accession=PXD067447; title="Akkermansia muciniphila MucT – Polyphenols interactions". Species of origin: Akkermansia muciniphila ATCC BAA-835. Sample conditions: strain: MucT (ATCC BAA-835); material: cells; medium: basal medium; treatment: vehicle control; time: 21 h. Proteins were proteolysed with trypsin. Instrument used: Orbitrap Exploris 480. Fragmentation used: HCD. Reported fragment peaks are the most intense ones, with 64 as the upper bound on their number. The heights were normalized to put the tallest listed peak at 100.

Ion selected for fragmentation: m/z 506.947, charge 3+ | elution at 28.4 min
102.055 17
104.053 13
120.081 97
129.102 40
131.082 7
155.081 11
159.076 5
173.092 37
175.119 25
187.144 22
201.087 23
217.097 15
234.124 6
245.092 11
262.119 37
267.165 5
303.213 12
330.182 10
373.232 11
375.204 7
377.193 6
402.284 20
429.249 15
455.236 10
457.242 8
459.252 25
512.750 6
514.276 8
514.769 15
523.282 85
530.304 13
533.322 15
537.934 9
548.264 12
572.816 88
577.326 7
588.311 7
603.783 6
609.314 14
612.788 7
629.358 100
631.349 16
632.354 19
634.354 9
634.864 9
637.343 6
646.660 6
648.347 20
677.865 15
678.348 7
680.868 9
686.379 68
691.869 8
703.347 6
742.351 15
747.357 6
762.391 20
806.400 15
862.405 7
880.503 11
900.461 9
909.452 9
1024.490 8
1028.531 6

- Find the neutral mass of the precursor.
  The expression (m/z − 1.00728) × 3 evaluates to 1517.819 Da.

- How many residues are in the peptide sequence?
  Residue count: 13.

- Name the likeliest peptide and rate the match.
  FNLVQGDRVIAMR
Conf.: 0.99

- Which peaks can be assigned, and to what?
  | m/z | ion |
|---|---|
| 175.119 | y1 |
| 377.193 | y3 |
| 373.232 | y6++ |
| 459.252 | y8++ |
| 523.282 | y9++ |
| 572.816 | y10++ |
| 629.358 | y11++ |
| 686.379 | y12++ |
| 262.119 | b2 |
| 375.204 | b3 |
| 1028.531 | y9-NH3 |
| 514.276 | y9-H2O++ |
| 514.769 | y9-NH3++ |
| 677.865 | y12-NH3++ |
| 245.092 | b2-NH3 |
| 457.242 | b4-NH3 |
| 234.124 | a2 |
| 104.053 | immonium M |
| 120.081 | immonium F |
Apparently also in the isolation window: AETIKKMEADFNDMVKR, charge 4, m/z 507.26; its peaks: b2 201.087, y2 303.213, y3 402.284, y4 533.322, y5 648.347, y6 762.391, y8 1024.490